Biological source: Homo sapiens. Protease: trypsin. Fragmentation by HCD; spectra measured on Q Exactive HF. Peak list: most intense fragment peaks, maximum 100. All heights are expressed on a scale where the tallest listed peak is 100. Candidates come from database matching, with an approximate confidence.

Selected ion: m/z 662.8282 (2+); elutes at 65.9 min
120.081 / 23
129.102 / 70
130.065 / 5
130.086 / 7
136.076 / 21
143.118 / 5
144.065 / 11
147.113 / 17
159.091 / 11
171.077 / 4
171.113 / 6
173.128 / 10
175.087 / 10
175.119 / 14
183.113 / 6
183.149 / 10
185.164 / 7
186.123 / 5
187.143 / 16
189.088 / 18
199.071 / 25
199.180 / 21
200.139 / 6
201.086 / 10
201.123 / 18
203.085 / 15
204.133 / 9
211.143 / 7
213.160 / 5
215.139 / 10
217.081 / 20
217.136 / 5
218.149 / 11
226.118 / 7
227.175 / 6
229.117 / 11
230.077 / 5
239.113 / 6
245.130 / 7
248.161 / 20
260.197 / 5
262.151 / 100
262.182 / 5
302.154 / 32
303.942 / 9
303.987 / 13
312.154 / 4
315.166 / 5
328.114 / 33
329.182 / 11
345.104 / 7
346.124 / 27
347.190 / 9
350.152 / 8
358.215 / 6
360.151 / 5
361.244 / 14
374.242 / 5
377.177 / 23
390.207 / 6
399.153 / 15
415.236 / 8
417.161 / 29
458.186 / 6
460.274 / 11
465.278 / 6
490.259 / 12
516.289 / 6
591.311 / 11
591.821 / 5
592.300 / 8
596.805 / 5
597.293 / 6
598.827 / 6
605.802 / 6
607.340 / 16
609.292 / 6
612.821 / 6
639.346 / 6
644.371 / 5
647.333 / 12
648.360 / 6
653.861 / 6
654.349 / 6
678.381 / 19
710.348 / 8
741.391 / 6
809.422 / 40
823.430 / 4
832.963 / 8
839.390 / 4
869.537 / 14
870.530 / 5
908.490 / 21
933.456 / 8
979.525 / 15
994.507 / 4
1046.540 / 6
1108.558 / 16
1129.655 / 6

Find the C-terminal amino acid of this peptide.
The residue is lysine (K).

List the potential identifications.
{"DTEAVMAFLEAK": 0.99}

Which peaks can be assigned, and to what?
120.081: imm. F
129.102: y1-H2O
130.086: y1-NH3
147.113: y1
189.088: a2
199.071: b2-H2O
200.139: y2-H2O
201.123: y2-NH3
217.081: b2
218.149: y2
302.154: int AVM
328.114: b3-H2O
329.182: y3-H2O
346.124: b3
347.190: y3
350.152: int MAF
399.153: b4-H2O
417.161: b4
460.274: y4
596.805: y11-NH3^2
607.340: y5
678.381: y6
809.422: y7
908.490: y8
979.525: y9
1108.558: y10

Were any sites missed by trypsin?
No.

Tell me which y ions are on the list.
y1, y2, y3, y4, y5, y6, y7, y8, y9 and y10.

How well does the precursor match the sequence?
Taking 662.8263 as the calculated m/z, the error equals +2.9 ppm.

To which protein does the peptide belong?
Centrosomal protein of 170 kDa (CEP170, Q5SW79), residues 896 to 907.